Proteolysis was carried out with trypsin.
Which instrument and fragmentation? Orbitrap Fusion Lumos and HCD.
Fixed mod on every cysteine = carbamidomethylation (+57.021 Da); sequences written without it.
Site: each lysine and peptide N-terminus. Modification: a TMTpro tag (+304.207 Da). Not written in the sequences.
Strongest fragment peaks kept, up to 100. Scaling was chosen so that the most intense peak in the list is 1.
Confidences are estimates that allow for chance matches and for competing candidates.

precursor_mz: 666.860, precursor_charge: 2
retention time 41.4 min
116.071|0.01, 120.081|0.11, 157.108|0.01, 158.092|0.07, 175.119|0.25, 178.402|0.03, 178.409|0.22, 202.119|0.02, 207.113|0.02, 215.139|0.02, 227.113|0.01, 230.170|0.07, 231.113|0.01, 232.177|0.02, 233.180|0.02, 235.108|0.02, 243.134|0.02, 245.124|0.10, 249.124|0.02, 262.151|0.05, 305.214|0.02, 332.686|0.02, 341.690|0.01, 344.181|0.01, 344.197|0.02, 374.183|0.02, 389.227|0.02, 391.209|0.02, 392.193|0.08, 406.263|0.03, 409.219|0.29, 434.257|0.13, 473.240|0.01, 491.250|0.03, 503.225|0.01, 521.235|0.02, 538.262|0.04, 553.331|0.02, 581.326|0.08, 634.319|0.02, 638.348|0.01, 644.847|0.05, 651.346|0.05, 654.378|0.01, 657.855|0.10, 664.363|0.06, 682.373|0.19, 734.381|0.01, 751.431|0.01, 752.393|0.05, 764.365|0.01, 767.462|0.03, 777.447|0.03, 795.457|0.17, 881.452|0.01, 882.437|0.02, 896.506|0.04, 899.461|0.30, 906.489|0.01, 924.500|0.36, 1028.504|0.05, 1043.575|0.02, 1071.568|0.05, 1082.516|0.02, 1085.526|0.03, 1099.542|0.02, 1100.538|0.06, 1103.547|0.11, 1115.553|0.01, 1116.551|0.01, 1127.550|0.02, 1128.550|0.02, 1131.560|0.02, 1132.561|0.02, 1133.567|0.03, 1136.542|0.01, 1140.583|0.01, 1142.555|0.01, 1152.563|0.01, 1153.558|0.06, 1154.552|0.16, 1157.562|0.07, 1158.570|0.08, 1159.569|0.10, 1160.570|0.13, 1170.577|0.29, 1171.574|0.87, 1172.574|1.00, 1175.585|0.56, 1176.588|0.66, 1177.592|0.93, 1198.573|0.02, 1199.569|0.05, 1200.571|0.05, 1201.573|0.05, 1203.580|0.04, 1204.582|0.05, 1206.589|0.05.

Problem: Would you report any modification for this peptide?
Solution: No, there is none to report.

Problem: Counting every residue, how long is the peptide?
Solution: 8 residues in total.

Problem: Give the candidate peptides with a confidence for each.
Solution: EFTLEFSR 99%

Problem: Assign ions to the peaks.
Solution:
120.081  imm F
157.108  y1-H2O
158.092  y1-NH3
175.119  y1
245.124  y2-NH3
262.151  y2
305.214  cleaved tag
344.181  int TLE
391.209  y3-H2O
392.193  y3-NH3
406.263  a1
409.219  y3
434.257  b1
491.250  int FTLE
521.235  y4-NH3
538.262  y4
553.331  a2
581.326  b2
634.319  y5-NH3
651.346  y5
654.378  a3
657.855  p-H2O++
664.363  b3-H2O
682.373  b3
734.381  y6-H2O
752.393  y6
767.462  a4
777.447  b4-H2O
795.457  b4
881.452  y7-H2O
882.437  y7-NH3
896.506  a5
899.461  y7
906.489  b5-H2O
924.500  b5
1043.575  a6
1071.568  b6
1140.583  b7-H2O

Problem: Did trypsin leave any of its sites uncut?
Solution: Count: 0.

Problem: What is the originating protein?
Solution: Sarcoplasmic/endoplasmic reticulum calcium ATPase 1 (ATP2A1, O14983), residues 482 to 489 (other genes whose proteins hold it: 2).